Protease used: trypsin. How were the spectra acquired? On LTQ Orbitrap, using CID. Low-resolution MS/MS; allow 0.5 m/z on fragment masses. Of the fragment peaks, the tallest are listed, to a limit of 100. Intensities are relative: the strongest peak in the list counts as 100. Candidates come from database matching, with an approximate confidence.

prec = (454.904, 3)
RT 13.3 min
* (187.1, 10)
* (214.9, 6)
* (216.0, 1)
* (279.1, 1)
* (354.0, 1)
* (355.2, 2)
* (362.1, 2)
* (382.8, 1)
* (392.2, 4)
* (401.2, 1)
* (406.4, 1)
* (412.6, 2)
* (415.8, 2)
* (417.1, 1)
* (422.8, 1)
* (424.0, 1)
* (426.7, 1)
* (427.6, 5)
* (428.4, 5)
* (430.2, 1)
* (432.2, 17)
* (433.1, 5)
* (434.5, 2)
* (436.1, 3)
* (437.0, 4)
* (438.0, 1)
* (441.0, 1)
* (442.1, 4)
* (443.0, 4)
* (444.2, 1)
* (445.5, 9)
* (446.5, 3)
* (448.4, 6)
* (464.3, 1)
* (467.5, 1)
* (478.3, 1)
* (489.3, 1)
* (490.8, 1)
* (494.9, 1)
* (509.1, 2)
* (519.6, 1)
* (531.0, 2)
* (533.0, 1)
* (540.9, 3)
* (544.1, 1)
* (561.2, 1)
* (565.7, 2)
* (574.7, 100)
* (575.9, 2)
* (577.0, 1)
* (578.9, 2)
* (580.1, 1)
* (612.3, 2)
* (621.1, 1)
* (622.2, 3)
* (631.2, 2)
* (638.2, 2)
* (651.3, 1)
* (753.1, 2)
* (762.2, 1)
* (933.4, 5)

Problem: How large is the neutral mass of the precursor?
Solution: A neutral mass of 1361.690 Da follows from (m/z − 1.00728) × 3.

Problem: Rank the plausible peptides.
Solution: TLSKPEQDM(ox)LGK (confidence 99%)

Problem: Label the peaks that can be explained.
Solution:
  574.7 y10^2
  187.1 a2 or y2-NH3
  933.4 y8
  631.2 y11^2

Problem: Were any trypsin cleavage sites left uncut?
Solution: No.

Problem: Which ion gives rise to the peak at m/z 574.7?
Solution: m/z: 574.7 | Ion: y10^2 | Description: the last 10 residues (SKPEQDMLGK), charge 2+